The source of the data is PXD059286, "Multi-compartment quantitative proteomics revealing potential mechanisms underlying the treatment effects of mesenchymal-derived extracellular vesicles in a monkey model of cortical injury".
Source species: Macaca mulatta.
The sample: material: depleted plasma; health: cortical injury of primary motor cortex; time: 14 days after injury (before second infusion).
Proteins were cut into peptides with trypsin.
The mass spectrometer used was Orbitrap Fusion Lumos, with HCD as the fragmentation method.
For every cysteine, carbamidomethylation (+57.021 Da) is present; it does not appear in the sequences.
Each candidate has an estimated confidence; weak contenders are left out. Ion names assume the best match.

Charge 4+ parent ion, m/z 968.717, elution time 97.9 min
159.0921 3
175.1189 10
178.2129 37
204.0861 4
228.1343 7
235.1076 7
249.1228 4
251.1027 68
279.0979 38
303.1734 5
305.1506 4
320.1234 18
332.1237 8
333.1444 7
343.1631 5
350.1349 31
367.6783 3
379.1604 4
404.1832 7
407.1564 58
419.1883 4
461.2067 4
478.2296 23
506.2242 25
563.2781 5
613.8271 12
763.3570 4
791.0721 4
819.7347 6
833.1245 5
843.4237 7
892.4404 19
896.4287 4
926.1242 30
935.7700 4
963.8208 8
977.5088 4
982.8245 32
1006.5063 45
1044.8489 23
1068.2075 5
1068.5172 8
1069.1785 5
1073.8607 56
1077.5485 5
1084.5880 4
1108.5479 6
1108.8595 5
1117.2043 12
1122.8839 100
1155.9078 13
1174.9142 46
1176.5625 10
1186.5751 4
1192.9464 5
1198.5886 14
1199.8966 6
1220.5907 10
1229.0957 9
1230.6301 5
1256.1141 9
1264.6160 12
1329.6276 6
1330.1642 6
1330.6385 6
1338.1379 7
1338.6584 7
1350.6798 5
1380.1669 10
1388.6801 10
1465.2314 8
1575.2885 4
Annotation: y(1) +R (175.1189) | y(10)++ (613.8271) | y(22)++ (1229.0957) | y(22)+++ (819.7347) | y(23)++ +A (1264.6160) | y(23)+++ (843.4237) | y(24)+++ +F (892.4404) | y(25)++ +T (1388.6801) | y(25)+++ (926.1242) | y(26)+++ +L (963.8208) | y(27)+++ +G (982.8245) | y(28)+++ +A (1006.5063) | y(29)+++ +D (1044.8489) | y(30)+++ +S (1073.8607) | y(31)+++ +F (1122.8839) | y(32)+++ +V (1155.9078) | y(33)+++ +G (1174.9142) | y(34)+++ +A (1198.5886) | b(2) +DY (279.0979) | b(3) +A (350.1349) | b(4) +G (407.1564) | b(5) +V (506.2242) | b(27)++ (1380.1669) | y(11)-NH3 (1338.6584) | y(22)-NH3++ (1220.5907) | y(23)-NH3++ (1256.1141) | y(27)-NH3++ (1465.2314) | b(3)-H2O (332.1237) | a(2) (251.1027) | a(4) (379.1604) | a(5) (478.2296) | int AGV (228.1343) | int YA (235.1076) | int TF (249.1228)
Top candidate: DYAGVFSDAGLTFASSSGQQTAQRAELQCPQPATRR, 0.90
Modifications: only the fixed ones
Chemical formula: C163H255N51O57S
Theoretical neutral mass: 3870.8344 Da
Explained intensity: 76%
Bonds covered: 16 of 35
Measured neutral mass: 3870.839 Da
Order taken from the database: D1-Y2, S15-E26, Q28-R35